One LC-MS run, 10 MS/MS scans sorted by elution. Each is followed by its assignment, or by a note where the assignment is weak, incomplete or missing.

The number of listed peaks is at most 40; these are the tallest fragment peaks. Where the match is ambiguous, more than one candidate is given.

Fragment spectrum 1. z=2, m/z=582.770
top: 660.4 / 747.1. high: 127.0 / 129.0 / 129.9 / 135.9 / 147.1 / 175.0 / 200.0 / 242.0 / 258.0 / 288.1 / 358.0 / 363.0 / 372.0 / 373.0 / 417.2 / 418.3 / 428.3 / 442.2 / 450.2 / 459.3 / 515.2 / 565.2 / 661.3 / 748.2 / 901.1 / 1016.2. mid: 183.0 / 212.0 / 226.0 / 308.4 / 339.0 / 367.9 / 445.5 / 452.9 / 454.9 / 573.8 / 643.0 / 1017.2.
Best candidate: MDK[Carbamyl]SNEELR (uncertain); alternatively [Carbamyl]-MDKSNEELR (uncertain)
Source protein: Laminin subunit beta-1 (LAMB1, P07942)
Fragment annotation, assuming the first: 175.0: y1 | 288.1: y2 | 417.2: y3 | 660.4: y5 | 747.1: y6 | 573.8: parent-H2O++ | 661.3: y5 13C

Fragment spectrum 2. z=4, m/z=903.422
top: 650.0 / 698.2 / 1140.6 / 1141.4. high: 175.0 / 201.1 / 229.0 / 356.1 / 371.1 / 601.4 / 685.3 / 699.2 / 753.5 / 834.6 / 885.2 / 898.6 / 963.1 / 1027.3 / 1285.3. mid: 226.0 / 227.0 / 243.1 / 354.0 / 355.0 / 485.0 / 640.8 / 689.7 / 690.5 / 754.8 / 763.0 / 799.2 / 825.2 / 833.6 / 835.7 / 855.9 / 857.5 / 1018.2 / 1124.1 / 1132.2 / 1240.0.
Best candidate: EVAENQQNQSSDPEEEKGSQPPPAAESQSSLRR as its M+1 isotope (probable)
PTMs: none | Intensity explained: 56% | Cleavages seen: 12 of 32 | Source protein: Band 4.1-like protein 2 (EPB41L2, O43491)
Fragment annotation: 175.0: y1 | 833.6: y7 | 601.4: y11++ | 650.0: y12++ | 698.2: y13++ | 834.6: y16++ | 963.1: y18++ | 1027.3: y19++ | 685.3: y19+++ | 1140.6: y21++ | 1285.3: y24++ | 229.0: b2 | 799.2: b7 | 201.1: a2

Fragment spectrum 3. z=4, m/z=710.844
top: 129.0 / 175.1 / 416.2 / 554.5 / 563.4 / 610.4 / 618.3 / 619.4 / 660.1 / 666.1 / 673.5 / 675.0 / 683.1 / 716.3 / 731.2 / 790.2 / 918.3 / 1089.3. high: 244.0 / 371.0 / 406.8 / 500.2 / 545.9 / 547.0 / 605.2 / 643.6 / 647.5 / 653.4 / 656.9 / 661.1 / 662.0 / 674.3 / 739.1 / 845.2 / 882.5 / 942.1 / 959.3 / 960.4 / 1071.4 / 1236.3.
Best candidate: QKGTQLHEAN[Deamidated]QQLQFENNAEDLQR (outside chance); alternatively QKGTQLHEANQQLQFEN[Deamidated]NAEDLQR (outside chance); alternatively QKGTQLHEANQ[Deamidated]QLQFENNAEDLQR (outside chance); alternatively QKGTQLHEANQQ[Deamidated]LQFENNAEDLQR (outside chance)
Fragment annotation, assuming the first: 175.1: y1 | 416.2: y3 | 660.1: y5 | 731.2: y6 | 845.2: y7 | 959.3: y8 | 129.0: b2++ | 1236.3: b11 | 683.1: b12++ | 666.1: b17+++ | 739.1: y12++ or b13++

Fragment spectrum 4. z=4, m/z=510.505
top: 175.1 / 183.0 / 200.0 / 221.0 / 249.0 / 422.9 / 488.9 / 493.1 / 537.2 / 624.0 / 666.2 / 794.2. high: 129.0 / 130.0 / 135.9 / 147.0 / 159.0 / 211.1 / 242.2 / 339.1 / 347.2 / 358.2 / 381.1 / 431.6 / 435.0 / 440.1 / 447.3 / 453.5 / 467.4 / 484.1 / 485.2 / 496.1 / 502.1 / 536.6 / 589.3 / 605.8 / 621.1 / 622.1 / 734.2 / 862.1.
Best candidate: TFVN[Deamidated]GSSVSSPIQLHHGDR (probable)
PTMs: deamidation on N4 | Intensity explained: 37% | Cleavages seen: 9 of 18 | Source protein: Kinesin-like protein KIF13B (KIF13B, Q9NQT8)
Fragment annotation: 175.1: y1 | 347.2: y3 | 484.1: y4 | 621.1: y5 | 734.2: y6 | 537.2: y9++ | 358.2: y9+++ | 624.0: y11++ | 249.0: b2 | 589.3: b12++ | 502.1: b5-H2O | 221.0: a2 | 431.6: y7++ or b9-H2O++

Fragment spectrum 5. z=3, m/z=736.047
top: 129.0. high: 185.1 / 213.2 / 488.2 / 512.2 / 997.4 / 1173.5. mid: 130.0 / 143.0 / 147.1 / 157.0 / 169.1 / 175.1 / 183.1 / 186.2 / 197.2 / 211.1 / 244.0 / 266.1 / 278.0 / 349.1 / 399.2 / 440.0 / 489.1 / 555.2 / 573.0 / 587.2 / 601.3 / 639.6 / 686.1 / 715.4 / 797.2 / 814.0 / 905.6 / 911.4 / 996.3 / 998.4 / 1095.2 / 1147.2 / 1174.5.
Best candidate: VLSPVDSGNKLVAEGN[Deamidated]LYSDK (uncertain); alternatively VLSPVDSGN[Deamidated]KLVAEGNLYSDK (outside chance)
Source protein: Spectrin beta chain, erythrocytic (SPTB, P11277)
Fragment annotation, assuming the first: 147.1: y1 | 349.1: y3 | 175.1: y3++ | 512.2: y4 | 797.2: y7 | 399.2: y7++ | 997.4: y9 | 905.6: y17++ | 213.2: b2 | 129.0: y1-H2O | 244.0: y2-H2O | 185.1: a2 | 998.4: y9 13C

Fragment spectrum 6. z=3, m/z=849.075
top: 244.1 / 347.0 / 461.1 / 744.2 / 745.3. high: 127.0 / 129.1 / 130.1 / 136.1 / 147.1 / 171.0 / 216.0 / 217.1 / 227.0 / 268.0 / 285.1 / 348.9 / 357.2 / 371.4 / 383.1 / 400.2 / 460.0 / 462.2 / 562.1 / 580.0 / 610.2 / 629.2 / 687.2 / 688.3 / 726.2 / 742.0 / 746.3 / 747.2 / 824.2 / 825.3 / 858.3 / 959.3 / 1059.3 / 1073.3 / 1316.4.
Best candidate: LK[Carbamyl]DLNSQADSLM[Oxidation]TSSAFDTSQVK (outside chance); alternatively [Carbamyl]-LKDLNSQADSLM[Oxidation]TSSAFDTSQVK (outside chance)
Fragment annotation, assuming the first: 147.1: y1 | 461.1: y4 | 562.1: y5 | 824.2: y7 | 1073.3: y20++ | 285.1: b2 | 400.2: b3 | 129.1: y1-H2O | 268.0: b2-NH3 | 383.1: b3-NH3 | 610.2: b5-NH3

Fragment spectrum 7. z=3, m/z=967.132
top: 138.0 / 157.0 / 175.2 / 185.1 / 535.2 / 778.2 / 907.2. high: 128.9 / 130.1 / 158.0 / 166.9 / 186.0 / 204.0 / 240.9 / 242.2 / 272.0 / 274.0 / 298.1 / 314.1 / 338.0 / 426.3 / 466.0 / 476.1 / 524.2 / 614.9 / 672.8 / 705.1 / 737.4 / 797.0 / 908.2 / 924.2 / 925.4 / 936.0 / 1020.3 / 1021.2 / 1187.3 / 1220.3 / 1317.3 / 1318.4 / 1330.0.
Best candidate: ALEMTGIHAPESSQEPSLLEGADSVSSR as its M+1 isotope (probable)
PTMs: none | Intensity explained: 49% | Cleavages seen: 9 of 27 | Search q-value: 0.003 | Source protein: PDZ domain-containing protein 2 (PDZD2, O15018)
Fragment annotation: 535.2: y5 | 778.2: y8 | 907.2: y9 | 1020.3: y10 | 1220.3: y12 | 1317.3: y13 | 185.1: b2 | 314.1: b3 | 924.2: b9 | 166.9: b2-H2O | 157.0: a2 or y1-H2O | 175.2: y1 or y3++ | 908.2: y9 13C | 925.4: b9 13C | 1318.4: y13 13C

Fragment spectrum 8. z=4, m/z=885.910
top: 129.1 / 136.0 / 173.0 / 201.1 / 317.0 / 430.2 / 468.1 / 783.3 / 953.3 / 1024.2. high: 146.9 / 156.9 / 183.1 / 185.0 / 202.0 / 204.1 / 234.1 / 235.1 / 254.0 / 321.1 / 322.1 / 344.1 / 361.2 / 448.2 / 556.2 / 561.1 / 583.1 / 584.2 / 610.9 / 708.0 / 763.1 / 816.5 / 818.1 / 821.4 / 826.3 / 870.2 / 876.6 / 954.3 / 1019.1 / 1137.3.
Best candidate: LSNDMMGSYAEM[Oxidation]KFDHTNSLNIAGLSLDFSSK as its M+1 isotope (uncertain); alternatively LSNDMM[Oxidation]GSYAEMKFDHTNSLNIAGLSLDFSSK as its M+1 isotope (outside chance); alternatively LSNDM[Oxidation]MGSYAEMKFDHTNSLNIAGLSLDFSSK as its M+1 isotope (outside chance)
Source protein: Apolipoprotein B-100 (APOB, P04114)
Fragment annotation, assuming the first: 146.9: y1 | 234.1: y2 | 321.1: y3 | 468.1: y4 | 583.1: y5 | 783.3: y7 | 953.3: y9 | 1137.3: y11 | 201.1: b2 | 430.2: b4 | 561.1: b5 | 173.0: a2 | 136.0: immonium Y | 954.3: y9 13C

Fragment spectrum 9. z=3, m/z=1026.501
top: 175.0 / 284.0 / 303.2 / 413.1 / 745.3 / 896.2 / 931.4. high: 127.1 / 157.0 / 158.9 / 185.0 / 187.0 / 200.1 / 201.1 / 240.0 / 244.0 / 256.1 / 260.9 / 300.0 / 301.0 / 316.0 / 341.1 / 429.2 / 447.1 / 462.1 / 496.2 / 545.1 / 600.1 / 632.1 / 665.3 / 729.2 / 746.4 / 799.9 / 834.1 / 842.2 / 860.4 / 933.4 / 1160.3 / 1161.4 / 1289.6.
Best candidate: [Carbamyl]-KEELGELFAQVPSMGEEGGDADLSIEKR (favoured); alternatively K[Carbamyl]EELGELFAQVPSMGEEGGDADLSIEKR (outside chance)
Source protein: Spectrin beta chain, erythrocytic (SPTB, P11277)
Fragment annotation, assuming the first: 175.0: y1 | 303.2: y2 | 545.1: y4 | 632.1: y5 | 745.3: y6 | 860.4: y7 | 931.4: y8 | 1160.3: y11 | 1289.6: y12 | 896.2: y17++ | 600.1: b5 | 729.2: b6 | 842.2: b7 | 157.0: y1-H2O | 284.0: b2-NH3 | 746.4: y6 13C | 1161.4: y11 13C

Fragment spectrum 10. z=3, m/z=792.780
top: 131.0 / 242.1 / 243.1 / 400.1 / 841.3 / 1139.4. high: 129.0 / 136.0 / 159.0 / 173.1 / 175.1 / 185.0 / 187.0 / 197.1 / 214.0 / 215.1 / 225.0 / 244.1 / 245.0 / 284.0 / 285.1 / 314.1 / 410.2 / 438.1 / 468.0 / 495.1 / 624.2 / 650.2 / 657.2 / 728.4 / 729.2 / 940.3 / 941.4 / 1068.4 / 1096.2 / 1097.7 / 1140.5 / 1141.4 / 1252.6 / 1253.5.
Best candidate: LQLN[Deamidated]GNLQLELAQVLAQERPK (probable); alternatively LQLNGN[Deamidated]LQLELAQVLAQERPK (outside chance)
PTMs: deamidation on N4 | Intensity explained: 38% | Cleavages seen: 9 of 20 | Source protein: Fatty acid synthase (FASN, P49327)
Fragment annotation, assuming the first: 400.1: y3 | 657.2: y5 | 728.4: y6 | 841.3: y7 | 940.3: y8 | 1068.4: y9 | 1139.4: y10 | 1252.6: y11 | 242.1: b2 | 129.0: y1-H2O | 624.2: b6-NH3 | 214.0: a2 | 1140.5: y10 13C | 1253.5: y11 13C

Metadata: Biological source: Homo sapiens. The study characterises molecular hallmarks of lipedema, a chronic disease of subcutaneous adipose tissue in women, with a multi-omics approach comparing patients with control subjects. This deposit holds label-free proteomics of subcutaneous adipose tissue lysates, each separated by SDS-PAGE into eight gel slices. Conditions of this sample: run type: fraction series; material: subcutaneous adipose tissue; fraction: gel slice 1. Proteolytic enzyme: trypsin. Acquisition instrument: Orbitrap Fusion Lumos. Low-resolution MS/MS; allow 0.5 m/z on fragment masses.